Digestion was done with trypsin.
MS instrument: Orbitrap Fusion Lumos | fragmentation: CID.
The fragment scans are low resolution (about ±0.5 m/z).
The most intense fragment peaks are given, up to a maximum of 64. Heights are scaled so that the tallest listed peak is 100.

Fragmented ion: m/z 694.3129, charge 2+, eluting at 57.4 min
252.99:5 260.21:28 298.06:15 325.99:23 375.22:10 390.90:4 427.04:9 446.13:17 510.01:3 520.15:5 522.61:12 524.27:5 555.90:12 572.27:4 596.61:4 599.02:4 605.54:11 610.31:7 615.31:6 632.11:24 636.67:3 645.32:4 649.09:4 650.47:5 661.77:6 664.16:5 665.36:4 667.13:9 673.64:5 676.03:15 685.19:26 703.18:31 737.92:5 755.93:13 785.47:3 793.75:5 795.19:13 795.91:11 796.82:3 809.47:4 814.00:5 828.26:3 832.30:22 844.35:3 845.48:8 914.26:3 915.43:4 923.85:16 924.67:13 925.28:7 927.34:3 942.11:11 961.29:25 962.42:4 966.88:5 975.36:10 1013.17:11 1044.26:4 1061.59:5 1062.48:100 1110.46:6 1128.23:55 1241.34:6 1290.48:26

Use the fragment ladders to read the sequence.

For precursor m/z 694.3129 and charge 2+: neutral mass 1386.611 Da.

y-ion series, C-terminus onward, starting at 19.018 (water plus a proton):
y2 260.21: +241.19 = a gap that could be K/Q + L/I
y3 375.22: +115.01 = D
y4 446.13: +70.91 = A
y5 632.11: +185.98 = W
y6 703.18: +71.07 = A
y7 832.30: +129.12 = E
y8 961.29: +128.99 = E
y9 1062.48: +101.19 = T
y10 1290.48: +228.00 = C(+125.05)
From the end of the y ladder to the whole peptide (MH+): 97.14 = P

b series, read from the N-terminus, starting from a proton (1.007):
b2 325.99: +324.98 = a gap that could be C(+125.05) + P
b3 427.04: +101.05 = T
b4 555.90: +128.86 = E
b6 755.93: +200.03 = a gap that could be A + E, or L/I + S, or T + V
b7 942.11: +186.18 = W
b8 1013.17: +71.06 = A
b9 1128.23: +115.06 = D
b10 1241.34: +113.11 = L/I
Delta (MH+ - H2O - last b): 128.27 = K/Q

Matched peptide: PC[+125.0477]TEEAWADLK. Calculated mass: 1386.613 Da. The steps do not tell L from I or K from Q, so the letters chosen there are not shown by the ladders.

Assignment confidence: secure, 99%
Marked peaks: 260.21 (y2); 298.06 (a2); 325.99 (b2); 375.22 (y3); 427.04 (b3); 446.13 (y4); 522.61 (y9-H2O++); 555.90 (b4); 615.31 (y5-NH3); 632.11 (y5); 667.13 (b5-H2O); 703.18 (y6); 755.93 (b6); 832.30 (y7); 914.26 (a7); 942.11 (b7); 961.29 (y8); 962.42 (y8 isotope); 1013.17 (b8); 1044.26 (y9-H2O); 1062.48 (y9); 1110.46 (b9-H2O); 1128.23 (b9); 1241.34 (b10); 1290.48 (y10)